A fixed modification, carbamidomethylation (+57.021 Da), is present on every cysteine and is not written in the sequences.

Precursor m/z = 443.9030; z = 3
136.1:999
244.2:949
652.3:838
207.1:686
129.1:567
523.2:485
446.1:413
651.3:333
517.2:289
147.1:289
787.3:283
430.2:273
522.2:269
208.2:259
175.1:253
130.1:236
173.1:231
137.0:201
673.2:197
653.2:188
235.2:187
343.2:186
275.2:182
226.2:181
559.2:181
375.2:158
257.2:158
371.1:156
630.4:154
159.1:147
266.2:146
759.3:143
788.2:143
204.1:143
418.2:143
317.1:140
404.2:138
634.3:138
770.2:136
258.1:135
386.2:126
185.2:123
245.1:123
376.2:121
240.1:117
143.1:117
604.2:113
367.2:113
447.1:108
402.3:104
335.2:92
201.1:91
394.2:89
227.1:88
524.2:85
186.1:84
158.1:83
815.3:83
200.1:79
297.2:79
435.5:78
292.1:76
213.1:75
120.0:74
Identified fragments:
- a1 or y1-H2O, 129.1
- y1, 147.1
- b2(2+), 159.1
- y2, 244.2
- b2, 317.1
- y3, 343.2
- y7(2+), 386.2
- b6(2+), 394.2
- y4, 430.2
- b3, 446.1
- b3 13C, 447.1
- b4, 559.2
- b5, 673.2
- b6, 787.3
- b6 13C, 788.2
Shortlist:
1) RCEINNISVPK (secure, 99%)
Mods: only the fixed ones; Chemical formula: C55H96N18O18S; Precursor mass error: +0.1 ppm; Share of listed intensity explained: 30%; Precursor neutral mass: 1328.687 Da; Order not fixed by the main ion series: R1-C2

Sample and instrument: The specimen is from Plasmodium berghei anka. Experimental condition: strain: ANKA. The fragment scans are low resolution (about ±0.5 m/z).